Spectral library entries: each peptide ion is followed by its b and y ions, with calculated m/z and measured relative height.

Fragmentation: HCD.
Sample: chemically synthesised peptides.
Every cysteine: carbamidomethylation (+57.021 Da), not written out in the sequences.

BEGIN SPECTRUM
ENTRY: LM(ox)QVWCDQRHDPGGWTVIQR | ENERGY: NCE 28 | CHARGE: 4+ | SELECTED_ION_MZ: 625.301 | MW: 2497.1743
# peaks
175.119/25 = y1
261.127/22 = b2
303.178/23 = y2
308.692/4 = y5++
389.185/14 = b3
416.262/100 = y3
495.884/6 = b11+++
507.280/32 = y9++
515.330/73 = y4
517.271/5 = y13+++
616.378/75 = y5
670.983/30 = y16+++
674.333/6 = b5
704.006/17 = y17+++
743.322/23 = b11++
746.692/97 = y18+++
775.403/9 = y13++
795.704/56 = y19+++
820.359/8 = b13++
848.870/25 = b14++
941.909/9 = b15++
992.433/8 = b16++
1005.971/25 = y16++
1013.553/55 = y9
END SPECTRUM

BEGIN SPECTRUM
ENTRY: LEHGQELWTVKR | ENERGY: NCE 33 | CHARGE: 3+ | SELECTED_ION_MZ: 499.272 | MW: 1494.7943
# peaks
175.119/60 = y1
201.645/3 = y3++
243.134/20 = b2
252.169/17 = y4++
283.140/7 = b5++
303.214/10 = y2
345.208/20 = y5++
347.661/11 = b6++
380.193/17 = b3
401.750/8 = y6++
402.282/30 = y3
404.203/5 = b7++
466.272/5 = y7++
503.330/100 = y4
558.812/29 = y9++
565.273/26 = b5
597.301/6 = b10++
627.341/54 = y10++
689.409/59 = y5
691.862/10 = y11++
694.315/46 = b6
802.493/9 = y6
807.400/35 = b7
931.536/5 = y7
END SPECTRUM

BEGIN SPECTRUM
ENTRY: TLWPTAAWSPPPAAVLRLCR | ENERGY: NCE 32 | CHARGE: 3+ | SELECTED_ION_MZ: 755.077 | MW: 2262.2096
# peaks
175.119/6 = y1
215.139/13 = b2
401.218/7 = b3
498.271/2 = b4
576.837/7 = y10++
625.364/67 = y11++
668.880/67 = y12++
741.393/2 = b7
761.919/55 = y13++
797.438/39 = y14++
832.956/26 = y15++
883.480/18 = y16++
932.007/100 = y17++
1025.046/7 = y18++
1152.667/1 = y10
1249.720/2 = y11
END SPECTRUM

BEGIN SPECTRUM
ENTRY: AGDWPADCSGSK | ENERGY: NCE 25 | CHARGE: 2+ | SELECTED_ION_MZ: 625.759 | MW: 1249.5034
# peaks
129.066/1 = b2
147.113/1 = y1
244.093/9 = b3
291.166/1 = y3
378.198/1 = y4
411.177/10 = y8++
430.172/16 = b4
504.216/12 = y9++
527.225/2 = b5
538.229/3 = y5
561.730/1 = y10++
598.262/2 = b6
653.256/4 = y6
724.293/8 = y7
821.346/100 = y8
1007.425/3 = y9
1122.452/2 = y10
END SPECTRUM